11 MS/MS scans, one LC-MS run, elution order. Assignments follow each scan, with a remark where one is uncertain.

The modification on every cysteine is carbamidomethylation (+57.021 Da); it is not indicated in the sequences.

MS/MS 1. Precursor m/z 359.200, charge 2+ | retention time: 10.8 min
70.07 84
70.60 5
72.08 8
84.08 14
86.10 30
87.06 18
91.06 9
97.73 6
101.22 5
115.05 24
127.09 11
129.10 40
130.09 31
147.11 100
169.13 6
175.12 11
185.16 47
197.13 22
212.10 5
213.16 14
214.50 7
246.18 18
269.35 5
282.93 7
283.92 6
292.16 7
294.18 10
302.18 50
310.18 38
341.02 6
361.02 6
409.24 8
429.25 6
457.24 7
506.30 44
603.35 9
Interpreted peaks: 70.07 [Imm-P] | 72.08 [Imm-V] | 84.08 [Imm-K-NH3] | 87.06 [a2] | 115.05 [b2] | 129.10 [y1-H2O] | 130.09 [y1-NH3] | 147.11 [y1] | 169.13 [int. PV-CO] | 197.13 [int. PV] | 212.10 [b3] | 292.16 [y2-H2O] | 294.18 [int. PPV] | 302.18 [y5^2+] | 310.18 [y2] | 409.24 [y3] | 457.24 [int. PPVY] | 506.30 [y4] | 603.35 [y5]
Candidates:
1. GGPPVYK | 99%
Intensity explained: 73%
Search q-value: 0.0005
Taxon: Aspergillus brasiliensis

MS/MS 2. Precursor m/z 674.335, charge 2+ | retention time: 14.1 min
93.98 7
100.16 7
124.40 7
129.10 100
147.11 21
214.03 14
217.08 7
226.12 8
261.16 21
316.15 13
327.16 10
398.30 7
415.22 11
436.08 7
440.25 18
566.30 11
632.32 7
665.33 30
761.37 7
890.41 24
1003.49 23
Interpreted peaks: 129.10 [y1-H2O] | 147.11 [y1] | 217.08 [b2] | 261.16 [y2] | 327.16 [b3-H2O] | 440.25 [b4-H2O] | 566.30 [y9^2+] | 632.32 [y5] | 665.33 [precursor-H2O^2+] | 761.37 [y6] | 890.41 [y7] | 1003.49 [y8]
Candidates:
1. ESKIEEEELNK | 99%
Intensity explained: 78%
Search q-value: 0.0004
Taxon: Aspergillus brasiliensis

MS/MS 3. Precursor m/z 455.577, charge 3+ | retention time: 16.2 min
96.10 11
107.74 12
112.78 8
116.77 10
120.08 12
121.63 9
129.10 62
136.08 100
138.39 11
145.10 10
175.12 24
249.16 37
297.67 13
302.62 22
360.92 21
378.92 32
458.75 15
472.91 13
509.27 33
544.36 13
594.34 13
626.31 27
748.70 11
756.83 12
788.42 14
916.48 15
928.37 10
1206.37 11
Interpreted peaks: 136.08 [Imm-Y] | 175.12 [y1] | 249.16 [a2] | 458.75 [y8^2+] | 509.27 [y9^2+] | 544.36 [y4] | 788.42 [y6] | 916.48 [y8]
Candidates:
1. YLATGAEDKQIR | 90%
Intensity explained: 43%
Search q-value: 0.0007
Taxon: Aspergillus brasiliensis

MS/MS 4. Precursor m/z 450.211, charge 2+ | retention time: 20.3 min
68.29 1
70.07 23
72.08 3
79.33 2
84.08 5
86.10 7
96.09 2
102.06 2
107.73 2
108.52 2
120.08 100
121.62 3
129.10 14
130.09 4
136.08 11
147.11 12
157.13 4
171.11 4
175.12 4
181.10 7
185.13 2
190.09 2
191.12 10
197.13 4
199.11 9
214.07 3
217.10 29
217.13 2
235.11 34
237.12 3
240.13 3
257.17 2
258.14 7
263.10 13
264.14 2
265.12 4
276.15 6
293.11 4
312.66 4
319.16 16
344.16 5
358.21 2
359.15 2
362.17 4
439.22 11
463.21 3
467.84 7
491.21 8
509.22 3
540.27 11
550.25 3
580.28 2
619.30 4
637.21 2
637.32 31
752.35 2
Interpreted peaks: 70.07 [Imm-P] | 84.08 [Imm-K-NH3] | 102.06 [Imm-E] | 120.08 [Imm-F] | 129.10 [y1-H2O] | 130.09 [y1-NH3] | 136.08 [Imm-Y] | 147.11 [y1] | 171.11 [int. PT-CO] | 181.10 [int. PT-H2O] | 199.11 [int. PT] | 235.11 [a2] | 237.12 [int. TY-CO] | 258.14 [y2-H2O] | 263.10 [b2] | 265.12 [int. TY] | 276.15 [y2] | 293.11 [int. YE] | 319.16 [y5^2+] | 344.16 [int. PTY-H2O] | 362.17 [int. PTY] | 439.22 [y3] | 491.21 [int. PTYE] | 540.27 [y4] | 619.30 [y5-H2O] | 637.32 [y5] | 752.35 [y6]
Candidates:
1. FDPTYEK | 99%
Intensity explained: 75%
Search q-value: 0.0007
Taxon: Aspergillus brasiliensis

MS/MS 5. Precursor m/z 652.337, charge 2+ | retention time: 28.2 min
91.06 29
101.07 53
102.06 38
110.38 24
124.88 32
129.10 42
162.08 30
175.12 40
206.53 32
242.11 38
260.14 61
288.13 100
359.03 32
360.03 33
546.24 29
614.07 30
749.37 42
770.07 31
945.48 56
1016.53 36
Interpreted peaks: 101.07 [Imm-Q] | 129.10 [y1-H2O] | 260.14 [a2] | 288.13 [b2] | 749.37 [y7] | 945.48 [y9] | 1016.53 [y10]
Candidates:
1. TWAPVQTTNTGK | 90%
Intensity explained: 48%
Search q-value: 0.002
Taxon: Aspergillus brasiliensis

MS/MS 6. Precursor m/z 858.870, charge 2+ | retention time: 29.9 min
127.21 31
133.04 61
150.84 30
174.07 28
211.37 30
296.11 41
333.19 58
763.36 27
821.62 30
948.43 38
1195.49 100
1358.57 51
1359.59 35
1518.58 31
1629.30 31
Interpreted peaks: 133.04 [Imm-C(cam)] | 333.19 [y3] | 763.36 [y7] | 948.43 [y9] | 1195.49 [y11] | 1358.57 [y12] | 1518.58 [y13]
Candidates:
1. VVCYSCGQSDLDASR | 90%
Intensity explained: 59%
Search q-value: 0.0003
Taxon: Aspergillus brasiliensis

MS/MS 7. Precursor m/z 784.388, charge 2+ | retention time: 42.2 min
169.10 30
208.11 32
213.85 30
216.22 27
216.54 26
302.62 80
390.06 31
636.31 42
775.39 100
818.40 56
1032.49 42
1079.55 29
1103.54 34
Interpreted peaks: 169.10 [int. PA] | 208.11 [b2-H2O] | 636.31 [y12^2+] | 775.39 [precursor-H2O^2+] | 818.40 [y7] | 1032.49 [y9] | 1103.54 [y10]
Candidates:
1. QPAPAADVAESLQDR | 90%
Intensity explained: 60%
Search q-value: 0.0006
Taxon: Aspergillus brasiliensis

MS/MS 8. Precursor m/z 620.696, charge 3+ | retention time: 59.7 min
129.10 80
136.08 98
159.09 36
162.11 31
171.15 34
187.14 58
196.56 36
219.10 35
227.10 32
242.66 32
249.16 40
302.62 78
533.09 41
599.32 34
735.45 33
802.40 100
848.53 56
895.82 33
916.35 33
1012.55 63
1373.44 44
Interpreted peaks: 735.45 [b7] | 802.40 [y8] | 848.53 [b8] | 1012.55 [y10]
Candidates:
1. RPGIPTIIPIPGATTAER | 60%

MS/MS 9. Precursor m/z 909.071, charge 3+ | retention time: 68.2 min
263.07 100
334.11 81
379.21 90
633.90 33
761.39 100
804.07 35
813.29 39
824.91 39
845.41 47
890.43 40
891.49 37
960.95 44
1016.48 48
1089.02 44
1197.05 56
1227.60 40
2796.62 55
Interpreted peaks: 263.07 [b2] | 334.11 [b3] | 379.21 [y3] | 761.39 [y7] | 845.41 [y15^2+] | 890.43 [y8] | 1089.02 [y19^2+] | 1227.60 [y11]
Candidates:
1. M[Oxidation]DASQEQTEVESFSHLEPVADGFR | 90%
Intensity explained: 58%
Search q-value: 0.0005
Taxon: Aspergillus brasiliensis

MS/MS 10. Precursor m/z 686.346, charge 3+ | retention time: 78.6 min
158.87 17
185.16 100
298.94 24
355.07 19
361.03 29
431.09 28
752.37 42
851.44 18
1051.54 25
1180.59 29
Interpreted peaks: 185.16 [a2] | 752.37 [y6] | 851.44 [y7] | 1051.54 [y9] | 1180.59 [y10]
Candidates:
1. VLDTFDSVETVVHASFYK | 60%

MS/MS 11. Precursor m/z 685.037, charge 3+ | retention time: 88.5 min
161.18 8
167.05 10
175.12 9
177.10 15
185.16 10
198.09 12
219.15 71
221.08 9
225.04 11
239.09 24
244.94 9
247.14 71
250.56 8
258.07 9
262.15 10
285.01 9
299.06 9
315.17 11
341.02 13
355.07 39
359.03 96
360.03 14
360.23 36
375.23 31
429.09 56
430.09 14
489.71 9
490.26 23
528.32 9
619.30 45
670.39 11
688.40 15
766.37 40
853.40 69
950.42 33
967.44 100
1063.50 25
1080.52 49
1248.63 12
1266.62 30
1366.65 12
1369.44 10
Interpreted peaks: 175.12 [y1] | 219.15 [a2] | 247.14 [b2] | 262.15 [y2] | 315.17 [int. LNS] | 360.23 [b3] | 375.23 [y3] | 490.26 [y4] | 619.30 [y5] | 670.39 [b7-H2O] | 688.40 [b7] | 766.37 [y6] | 853.40 [y7] | 950.42 [y8-NH3] | 967.44 [y8] | 1063.50 [y9-NH3] | 1080.52 [y9] | 1248.63 [y11-H2O] | 1266.62 [y11]
Candidates:
1. FVLLGSAVSVLNSFEDLSR | 99%
Intensity explained: 63%
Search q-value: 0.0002
Taxon: Aspergillus brasiliensis

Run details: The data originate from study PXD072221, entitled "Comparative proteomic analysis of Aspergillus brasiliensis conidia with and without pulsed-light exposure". The sample was sourced from Aspergillus brasiliensis CBS 101740. Proteins briefly migrated in SDS-PAGE, excised as a single band, cysteines alkylated, trypsin digested; label-free LC-MS/MS on a Q Exactive HF. The peptides result from digestion with trypsin. Measurements were performed with Q Exactive HF as the instrument.